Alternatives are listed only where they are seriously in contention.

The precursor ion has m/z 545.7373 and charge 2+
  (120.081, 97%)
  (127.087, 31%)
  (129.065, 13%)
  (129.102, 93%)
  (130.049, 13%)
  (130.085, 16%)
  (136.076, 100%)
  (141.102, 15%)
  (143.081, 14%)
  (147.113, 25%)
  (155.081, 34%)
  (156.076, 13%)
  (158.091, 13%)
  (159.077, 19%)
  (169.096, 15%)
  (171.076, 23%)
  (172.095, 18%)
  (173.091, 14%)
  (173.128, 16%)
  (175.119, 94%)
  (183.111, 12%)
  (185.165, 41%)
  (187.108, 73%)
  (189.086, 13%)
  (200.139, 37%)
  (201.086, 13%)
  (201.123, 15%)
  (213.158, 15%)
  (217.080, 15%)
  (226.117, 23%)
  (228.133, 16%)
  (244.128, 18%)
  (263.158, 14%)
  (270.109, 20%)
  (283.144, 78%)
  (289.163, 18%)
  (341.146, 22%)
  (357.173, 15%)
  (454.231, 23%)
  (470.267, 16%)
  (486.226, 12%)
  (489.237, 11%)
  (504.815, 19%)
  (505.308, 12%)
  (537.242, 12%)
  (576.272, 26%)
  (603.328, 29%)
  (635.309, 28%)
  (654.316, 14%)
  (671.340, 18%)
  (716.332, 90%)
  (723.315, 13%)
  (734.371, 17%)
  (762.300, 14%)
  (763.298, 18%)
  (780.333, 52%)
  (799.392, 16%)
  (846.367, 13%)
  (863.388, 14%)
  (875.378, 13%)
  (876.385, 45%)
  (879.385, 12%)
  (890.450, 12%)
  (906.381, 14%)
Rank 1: FYGM(+15.99)SENAR
Posterior probability: 99%
Mods: oxidation on M4
Calculated monoisotopic mass: 1089.4549 Da
Error: +4.7 ppm
Backbone bonds with an ion: 5 of 8
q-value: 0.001
Residues the ladder does not order: F1-Y2, E6-A8
Fragment ions: 120.081 [imm(F)] | 136.076 [imm(Y)] | 158.091 [y1-NH3] | 175.119 [y1] | 283.144 [a2] | 489.237 [y4] | 576.272 [y5] | 716.332 [y7-CH4SO] | 723.315 [y6] | 763.298 [y7-NH3] | 780.333 [y7]

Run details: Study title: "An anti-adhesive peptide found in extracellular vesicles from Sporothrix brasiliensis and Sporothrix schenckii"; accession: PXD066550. Sample: Sporothrix sp. The peptides result from digestion with trypsin. Acquisition: HCD on Orbitrap Exploris 480.